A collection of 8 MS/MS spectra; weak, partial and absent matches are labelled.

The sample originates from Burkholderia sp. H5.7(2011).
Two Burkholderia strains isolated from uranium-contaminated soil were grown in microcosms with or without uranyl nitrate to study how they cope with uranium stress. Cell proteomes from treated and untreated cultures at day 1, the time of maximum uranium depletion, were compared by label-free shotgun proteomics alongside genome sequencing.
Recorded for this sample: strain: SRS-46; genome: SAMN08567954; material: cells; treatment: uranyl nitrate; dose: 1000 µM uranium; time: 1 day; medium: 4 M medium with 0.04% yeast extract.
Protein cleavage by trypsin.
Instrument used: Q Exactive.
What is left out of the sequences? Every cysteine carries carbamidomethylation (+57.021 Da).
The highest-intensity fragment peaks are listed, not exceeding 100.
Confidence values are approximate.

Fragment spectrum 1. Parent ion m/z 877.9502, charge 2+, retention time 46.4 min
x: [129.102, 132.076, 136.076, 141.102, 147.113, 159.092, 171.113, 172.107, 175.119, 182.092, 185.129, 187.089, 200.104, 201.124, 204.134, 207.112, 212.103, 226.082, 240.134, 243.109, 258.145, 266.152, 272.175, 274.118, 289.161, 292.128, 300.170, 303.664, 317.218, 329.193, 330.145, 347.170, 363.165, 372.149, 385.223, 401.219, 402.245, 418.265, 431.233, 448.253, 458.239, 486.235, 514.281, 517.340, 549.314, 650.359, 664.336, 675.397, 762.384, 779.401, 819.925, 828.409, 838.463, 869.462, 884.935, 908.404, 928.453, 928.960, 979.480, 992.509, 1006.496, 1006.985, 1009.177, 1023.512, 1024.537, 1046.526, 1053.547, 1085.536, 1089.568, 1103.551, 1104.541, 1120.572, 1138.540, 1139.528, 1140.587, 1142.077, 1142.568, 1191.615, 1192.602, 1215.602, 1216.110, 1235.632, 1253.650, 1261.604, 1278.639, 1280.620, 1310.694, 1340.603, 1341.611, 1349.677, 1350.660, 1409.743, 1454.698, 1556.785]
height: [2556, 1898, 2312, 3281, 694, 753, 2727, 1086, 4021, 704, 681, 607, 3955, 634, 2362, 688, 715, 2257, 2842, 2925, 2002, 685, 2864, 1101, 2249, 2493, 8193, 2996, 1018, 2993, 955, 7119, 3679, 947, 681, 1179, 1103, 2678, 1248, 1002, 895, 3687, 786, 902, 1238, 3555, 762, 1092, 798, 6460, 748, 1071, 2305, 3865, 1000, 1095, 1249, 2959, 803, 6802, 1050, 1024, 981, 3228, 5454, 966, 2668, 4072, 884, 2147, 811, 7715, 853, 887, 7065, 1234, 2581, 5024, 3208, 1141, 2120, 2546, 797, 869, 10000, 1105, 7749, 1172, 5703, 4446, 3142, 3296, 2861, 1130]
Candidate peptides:
#1 (pyro)-QSFVGLSSQYGTVTLGK 99%
Source protein: Porin (C5615_22690, A0A2S8IL32)
Peak annotations: [(129.102, "y1-H2O"), (136.076, "Imm-Y"), (147.113, "y1"), (204.134, "y2"), (317.218, "y3"), (418.265, "y4"), (517.340, "y5"), (675.397, "y7"), (838.463, "y8"), (1053.547, "y10"), (1140.587, "y11"), (1253.650, "y12"), (1310.694, "y13"), (1409.743, "y14")]
Likely also present: IGSFASAQNVETFLNR, charge 2, m/z 877.45; its peaks: b2 171.113, y1 175.119, b3 258.145, y2 289.161, y3 402.245, y4 549.314, y5 650.359, y6 779.401, y8 992.509, y9 1120.572, y10 1191.615, y11 1278.639, y12 1349.677

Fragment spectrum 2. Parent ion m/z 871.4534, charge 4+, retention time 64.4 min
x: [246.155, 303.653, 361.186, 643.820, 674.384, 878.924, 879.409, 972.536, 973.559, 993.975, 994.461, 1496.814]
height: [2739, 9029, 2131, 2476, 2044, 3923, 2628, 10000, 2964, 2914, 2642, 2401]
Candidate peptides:
#1 AHTGLLDHVQVDYYGSMVPISQVANLTLVDAR 60%
#2 something unlisted 40%
Peak annotations: [(246.155, "y2"), (361.186, "y3"), (643.820, "b12^2+"), (674.384, "y6"), (878.924, "b16^2+"), (972.536, "y9"), (993.975, "b18^2+"), (1496.814, "y14")]

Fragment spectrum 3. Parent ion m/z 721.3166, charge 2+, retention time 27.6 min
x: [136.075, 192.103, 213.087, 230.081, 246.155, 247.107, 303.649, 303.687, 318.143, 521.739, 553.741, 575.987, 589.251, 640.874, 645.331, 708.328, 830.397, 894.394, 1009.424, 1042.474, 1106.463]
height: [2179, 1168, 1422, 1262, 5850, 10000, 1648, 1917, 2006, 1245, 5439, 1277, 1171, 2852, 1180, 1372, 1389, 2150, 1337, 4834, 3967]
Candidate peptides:
#1 YTAPDADTM(ox)VDAR 99%
Peak annotations: [(136.075, "Imm-Y"), (213.087, "int(PD)"), (246.155, "y2"), (247.107, "b2-H2O"), (318.143, "b3-H2O"), (521.739, "y10-CH4SO^2+"), (553.741, "y10^2+"), (589.251, "y11^2+"), (708.328, "y6"), (830.397, "y8-CH4SO"), (894.394, "y8"), (1009.424, "y9"), (1042.474, "y10-CH4SO"), (1106.463, "y10")]

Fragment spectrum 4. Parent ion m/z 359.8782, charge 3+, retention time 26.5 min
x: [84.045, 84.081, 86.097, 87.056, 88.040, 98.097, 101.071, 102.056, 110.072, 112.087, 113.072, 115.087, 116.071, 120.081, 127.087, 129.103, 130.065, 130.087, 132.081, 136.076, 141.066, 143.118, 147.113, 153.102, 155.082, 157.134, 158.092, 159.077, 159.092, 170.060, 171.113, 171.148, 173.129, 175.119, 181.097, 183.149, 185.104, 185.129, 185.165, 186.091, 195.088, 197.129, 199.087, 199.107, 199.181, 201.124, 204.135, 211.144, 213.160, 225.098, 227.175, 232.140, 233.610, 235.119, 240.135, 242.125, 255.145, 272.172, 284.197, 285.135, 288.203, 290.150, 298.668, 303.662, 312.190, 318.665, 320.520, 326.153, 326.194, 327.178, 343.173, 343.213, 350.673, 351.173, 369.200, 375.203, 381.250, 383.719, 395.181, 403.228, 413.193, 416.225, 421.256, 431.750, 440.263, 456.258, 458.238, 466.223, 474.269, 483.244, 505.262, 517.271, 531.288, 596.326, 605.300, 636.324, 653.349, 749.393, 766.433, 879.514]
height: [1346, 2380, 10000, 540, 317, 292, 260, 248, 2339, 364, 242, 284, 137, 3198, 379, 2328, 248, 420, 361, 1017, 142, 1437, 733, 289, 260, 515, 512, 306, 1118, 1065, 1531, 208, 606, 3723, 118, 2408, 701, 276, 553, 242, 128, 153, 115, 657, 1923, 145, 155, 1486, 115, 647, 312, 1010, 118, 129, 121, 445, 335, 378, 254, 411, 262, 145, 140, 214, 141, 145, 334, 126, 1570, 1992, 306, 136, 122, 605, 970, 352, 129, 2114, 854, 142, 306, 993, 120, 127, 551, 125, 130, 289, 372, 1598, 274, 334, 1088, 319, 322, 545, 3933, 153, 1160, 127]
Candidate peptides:
#1 TPLIGINHGR 99%
Peak annotations: [(86.097, "Imm-L/I"), (87.056, "Imm-N"), (110.072, "Imm-H"), (112.087, "Imm-R-NH3"), (158.092, "y1-NH3"), (171.113, "a2"), (175.119, "y1"), (181.097, "b2-H2O"), (183.149, "int(PL-CO)"), (185.104, "y3^2+"), (195.088, "int(HG)"), (199.107, "b2"), (199.181, "int(LI-CO)"), (211.144, "int(PL)"), (227.175, "int(LI)"), (232.140, "y2"), (233.610, "y4-NH3^2+"), (242.125, "y4^2+"), (284.197, "a3"), (290.150, "y5-NH3^2+"), (298.668, "y5^2+"), (312.190, "b3"), (318.665, "y6-NH3^2+"), (326.194, "y9^3+"), (327.178, "y6^2+"), (369.200, "y3"), (375.203, "y7-NH3^2+"), (381.250, "int(PLIG)"), (383.719, "y7^2+"), (431.750, "y8-NH3^2+"), (440.263, "y8^2+"), (483.244, "y4"), (596.326, "y5"), (636.324, "y6-NH3"), (653.349, "y6"), (766.433, "y7"), (879.514, "y8")]

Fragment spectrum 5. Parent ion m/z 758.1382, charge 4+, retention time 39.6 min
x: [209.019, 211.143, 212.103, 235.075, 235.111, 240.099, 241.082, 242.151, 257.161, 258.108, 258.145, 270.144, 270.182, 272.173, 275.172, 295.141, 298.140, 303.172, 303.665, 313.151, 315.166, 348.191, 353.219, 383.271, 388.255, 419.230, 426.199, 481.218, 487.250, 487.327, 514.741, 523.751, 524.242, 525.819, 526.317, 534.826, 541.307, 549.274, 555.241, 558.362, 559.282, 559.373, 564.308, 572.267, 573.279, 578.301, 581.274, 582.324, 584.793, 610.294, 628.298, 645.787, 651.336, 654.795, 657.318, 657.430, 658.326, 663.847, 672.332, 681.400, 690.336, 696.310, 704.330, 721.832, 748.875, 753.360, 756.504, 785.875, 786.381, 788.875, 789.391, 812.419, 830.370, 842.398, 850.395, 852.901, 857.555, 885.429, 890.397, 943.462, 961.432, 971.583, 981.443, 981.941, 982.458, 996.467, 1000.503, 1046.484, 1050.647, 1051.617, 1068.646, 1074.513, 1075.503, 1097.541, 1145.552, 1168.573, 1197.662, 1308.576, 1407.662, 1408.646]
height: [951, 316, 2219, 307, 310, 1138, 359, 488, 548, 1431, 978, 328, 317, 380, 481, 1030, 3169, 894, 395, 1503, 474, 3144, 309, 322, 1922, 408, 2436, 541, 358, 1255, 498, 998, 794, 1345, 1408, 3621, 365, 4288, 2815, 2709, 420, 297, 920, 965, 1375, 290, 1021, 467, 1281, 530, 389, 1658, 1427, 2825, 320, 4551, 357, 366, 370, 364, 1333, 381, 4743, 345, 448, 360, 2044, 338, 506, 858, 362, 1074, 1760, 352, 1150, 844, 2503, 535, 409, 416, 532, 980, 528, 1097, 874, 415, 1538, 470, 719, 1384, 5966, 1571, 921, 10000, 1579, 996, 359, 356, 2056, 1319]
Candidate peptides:
#1 FDPHQHQAISM(ox)VPAEQEPNTVVAVLQK 99%
Peak annotations: [(212.103, "int(PN)"), (235.075, "int(SM(ox))"), (235.111, "a2"), (240.099, "int(EQ-H2O)"), (242.151, "int(LQ)"), (257.161, "y2-H2O"), (258.108, "int(EQ)"), (258.145, "y2-NH3"), (270.182, "int(VVA)"), (275.172, "y2"), (295.141, "int(PNT-H2O)"), (298.140, "int(PAE)"), (313.151, "int(PNT)"), (315.166, "int(NTV)"), (388.255, "y3"), (426.199, "int(PAEQ)"), (481.218, "b8^2+"), (487.327, "y4"), (525.819, "y10-H2O^2+"), (526.317, "y10-NH3^2+"), (534.826, "y10^2+"), (555.241, "int(PAEQE)"), (558.362, "y5"), (572.267, "b10-H2O^2+"), (581.274, "b10^2+"), (582.324, "int(PNTVVA)"), (628.298, "int(PHQHQ)"), (645.787, "b11-H2O^2+"), (654.795, "b11^2+"), (657.430, "y6"), (704.330, "b12^2+"), (756.504, "y7"), (852.901, "b15^2+"), (857.555, "y8"), (890.397, "b7"), (961.432, "b8"), (971.583, "y9"), (981.443, "b17^2+"), (981.941, "b17^2+ isotope"), (1050.647, "y10-H2O"), (1051.617, "y10-NH3"), (1068.646, "y10"), (1074.513, "b9"), (1308.576, "b11"), (1407.662, "b12")]

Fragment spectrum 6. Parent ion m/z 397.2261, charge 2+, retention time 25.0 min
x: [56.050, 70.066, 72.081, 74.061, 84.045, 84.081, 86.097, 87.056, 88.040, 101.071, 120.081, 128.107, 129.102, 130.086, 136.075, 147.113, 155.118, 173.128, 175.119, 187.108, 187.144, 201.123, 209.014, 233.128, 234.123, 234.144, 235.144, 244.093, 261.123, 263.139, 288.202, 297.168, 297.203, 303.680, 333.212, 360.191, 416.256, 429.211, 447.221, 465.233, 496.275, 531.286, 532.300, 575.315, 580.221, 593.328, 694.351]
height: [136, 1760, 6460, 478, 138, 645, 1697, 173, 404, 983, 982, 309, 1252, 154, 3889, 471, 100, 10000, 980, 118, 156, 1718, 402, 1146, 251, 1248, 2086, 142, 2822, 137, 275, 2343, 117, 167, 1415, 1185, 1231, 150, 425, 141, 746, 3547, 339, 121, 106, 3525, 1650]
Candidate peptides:
#1 TVPYVSK 98%
Peak annotations: [(70.066, "Imm-P"), (72.081, "Imm-V"), (74.061, "a1"), (84.081, "Imm-K-NH3"), (129.102, "y1-H2O"), (130.086, "y1-NH3"), (136.075, "Imm-Y"), (147.113, "y1"), (173.128, "a2"), (187.108, "int(VS)"), (201.123, "b2"), (233.128, "int(PY-CO)"), (234.144, "y2"), (235.144, "int(YV-CO)"), (261.123, "int(PY)"), (263.139, "int(YV)"), (297.168, "y5^2+"), (333.212, "y3"), (360.191, "int(VPY)"), (447.221, "int(PYVS)"), (496.275, "y4"), (575.315, "y5-H2O"), (593.328, "y5")]

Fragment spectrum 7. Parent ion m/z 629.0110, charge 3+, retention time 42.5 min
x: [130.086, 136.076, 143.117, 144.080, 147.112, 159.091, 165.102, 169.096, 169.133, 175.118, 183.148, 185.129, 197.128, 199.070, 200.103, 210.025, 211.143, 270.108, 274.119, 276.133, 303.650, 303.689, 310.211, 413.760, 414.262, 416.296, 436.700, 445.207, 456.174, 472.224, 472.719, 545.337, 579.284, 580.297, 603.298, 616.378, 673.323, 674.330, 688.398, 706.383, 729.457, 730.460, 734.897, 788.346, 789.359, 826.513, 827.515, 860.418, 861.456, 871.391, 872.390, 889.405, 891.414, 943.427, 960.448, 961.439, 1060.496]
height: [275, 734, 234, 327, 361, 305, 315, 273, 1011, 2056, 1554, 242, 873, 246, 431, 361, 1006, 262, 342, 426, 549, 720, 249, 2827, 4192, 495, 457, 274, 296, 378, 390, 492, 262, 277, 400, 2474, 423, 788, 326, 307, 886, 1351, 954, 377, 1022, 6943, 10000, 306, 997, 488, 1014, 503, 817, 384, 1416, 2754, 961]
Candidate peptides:
#1 KWTDAADTAVPLAELKR 99%
Peak annotations: [(159.091, "Imm-W"), (175.118, "y1"), (200.103, "b3-NH3^2+"), (310.211, "int(VPL)"), (413.760, "y7^2+"), (416.296, "y3"), (436.700, "b8-NH3^2+"), (445.207, "b8^2+"), (545.337, "y4"), (616.378, "y5"), (673.323, "b6"), (729.457, "y6"), (788.346, "b7"), (826.513, "y7"), (871.391, "b8-H2O"), (872.390, "b8-NH3"), (889.405, "b8"), (943.427, "b9-NH3"), (960.448, "b9")]

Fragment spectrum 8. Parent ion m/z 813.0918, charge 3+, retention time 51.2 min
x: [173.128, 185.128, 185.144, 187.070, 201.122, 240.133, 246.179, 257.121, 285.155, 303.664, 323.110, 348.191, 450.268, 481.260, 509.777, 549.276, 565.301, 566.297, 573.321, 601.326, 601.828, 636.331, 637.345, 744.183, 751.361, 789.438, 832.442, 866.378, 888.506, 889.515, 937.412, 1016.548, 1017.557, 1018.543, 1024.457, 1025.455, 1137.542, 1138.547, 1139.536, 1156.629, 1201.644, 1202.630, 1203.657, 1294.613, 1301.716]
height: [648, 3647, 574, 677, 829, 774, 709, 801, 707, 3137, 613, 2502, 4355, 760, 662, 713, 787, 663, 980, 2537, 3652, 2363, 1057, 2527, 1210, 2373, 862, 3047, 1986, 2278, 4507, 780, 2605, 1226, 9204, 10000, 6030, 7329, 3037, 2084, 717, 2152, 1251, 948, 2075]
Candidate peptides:
#1 ALYAEKLVQQGVISADDADGFVK 99%
Source protein: 2-oxoglutarate dehydrogenase E1 component (sucA, A0A103QVG9)
Peak annotations: [(173.128, "int(IS-CO)"), (185.128, "b2"), (187.070, "int(AD)"), (201.122, "int(IS)"), (246.179, "y2"), (257.121, "int(QQ)"), (285.155, "int(QGV)"), (348.191, "b3"), (450.268, "y4"), (565.301, "y5"), (601.326, "b11^2+"), (601.828, "b11^2+ isotope"), (636.331, "y6"), (751.361, "y7"), (789.438, "b7"), (866.378, "y8"), (888.506, "b8"), (937.412, "y9"), (1024.457, "y10"), (1025.455, "y10 isotope"), (1137.542, "y11"), (1138.547, "y11 isotope"), (1201.644, "b11")]